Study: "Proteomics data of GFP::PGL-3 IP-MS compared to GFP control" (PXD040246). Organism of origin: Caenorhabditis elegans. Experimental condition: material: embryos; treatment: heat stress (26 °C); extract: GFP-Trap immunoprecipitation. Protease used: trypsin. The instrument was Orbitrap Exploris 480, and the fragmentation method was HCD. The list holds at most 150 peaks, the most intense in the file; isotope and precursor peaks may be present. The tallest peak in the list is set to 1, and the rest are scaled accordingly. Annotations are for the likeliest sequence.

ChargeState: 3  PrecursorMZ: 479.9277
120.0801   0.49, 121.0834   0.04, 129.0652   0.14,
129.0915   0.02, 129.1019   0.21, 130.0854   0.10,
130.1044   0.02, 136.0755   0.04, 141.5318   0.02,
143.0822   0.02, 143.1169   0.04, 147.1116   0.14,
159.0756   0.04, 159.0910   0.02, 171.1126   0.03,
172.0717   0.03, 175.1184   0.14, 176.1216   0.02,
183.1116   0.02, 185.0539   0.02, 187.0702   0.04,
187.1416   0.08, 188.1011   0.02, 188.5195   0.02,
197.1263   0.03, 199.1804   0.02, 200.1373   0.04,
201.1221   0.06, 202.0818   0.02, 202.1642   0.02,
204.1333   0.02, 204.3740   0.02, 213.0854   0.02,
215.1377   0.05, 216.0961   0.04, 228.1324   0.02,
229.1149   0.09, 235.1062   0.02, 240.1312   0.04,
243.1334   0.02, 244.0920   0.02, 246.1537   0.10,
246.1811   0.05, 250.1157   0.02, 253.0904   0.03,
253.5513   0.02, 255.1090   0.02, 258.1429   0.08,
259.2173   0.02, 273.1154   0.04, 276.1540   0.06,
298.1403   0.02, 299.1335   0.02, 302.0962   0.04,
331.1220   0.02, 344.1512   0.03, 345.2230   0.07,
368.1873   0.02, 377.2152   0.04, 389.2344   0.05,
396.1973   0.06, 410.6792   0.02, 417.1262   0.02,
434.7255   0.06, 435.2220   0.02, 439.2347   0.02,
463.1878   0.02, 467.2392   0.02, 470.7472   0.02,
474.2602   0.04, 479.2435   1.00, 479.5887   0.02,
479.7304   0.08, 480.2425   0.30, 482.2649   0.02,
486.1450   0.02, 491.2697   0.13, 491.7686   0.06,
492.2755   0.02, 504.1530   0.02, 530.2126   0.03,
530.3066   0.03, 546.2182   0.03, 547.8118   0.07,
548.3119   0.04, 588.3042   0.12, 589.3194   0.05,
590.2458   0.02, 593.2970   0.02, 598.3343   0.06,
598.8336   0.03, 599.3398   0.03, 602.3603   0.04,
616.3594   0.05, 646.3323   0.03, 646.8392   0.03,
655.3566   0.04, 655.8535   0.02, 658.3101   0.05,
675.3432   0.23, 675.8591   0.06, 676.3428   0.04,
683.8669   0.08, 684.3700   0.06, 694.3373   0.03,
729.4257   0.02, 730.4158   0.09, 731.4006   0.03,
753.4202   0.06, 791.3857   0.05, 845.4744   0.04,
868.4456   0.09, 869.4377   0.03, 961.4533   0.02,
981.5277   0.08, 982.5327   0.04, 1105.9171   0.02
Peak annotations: 147.1116 is y1 | 276.1540 is y2 | 389.2344 is y3 | 616.3594 is y6 | 753.4202 is y7 | 377.2152 is y7 2+ | 868.4456 is y8 | 434.7255 is y8 2+ | 981.5277 is y9 | 491.2697 is y9 2+ | 547.8118 is y10 2+ | 598.3343 is y11 2+ | 655.3566 is y12 2+ | 683.8669 is y13 2+ | 129.0652 is b2 | 344.1512 is b4 | 646.3323 is b13 2+ | 129.1019 is y1-H2O | 130.0854 is y1-NH3 | 258.1429 is y2-H2O | 482.2649 is y9-H2O 2+ | 646.8392 is y12-NH3 2+ | 228.1324 is internal-GAV | 255.1090 is internal-GNT-H2O | 273.1154 is internal-GNT | 130.1044 is y1-H2O iso1 | 491.7686 is y9 2+ iso1 | 548.3119 is y10 2+ iso1 | 598.8336 is y11 2+ iso1 | 599.3398 is y11 2+ iso2 | 655.8535 is y12 2+ iso1 | 684.3700 is y13 2+ iso1 | 982.5327 is y9 iso1
Sequence: AGNTLLDHGAVIEK, probability 0.99
PTMs: none
Mass error: -0.7 ppm
Explained intensity: 30%
From protein: Small ribosomal subunit protein bS6m (mrps-6, O61791)
Position in protein: 25-38
Observed mass: 1436.761 Da
Stretches of unproven order: G9-V11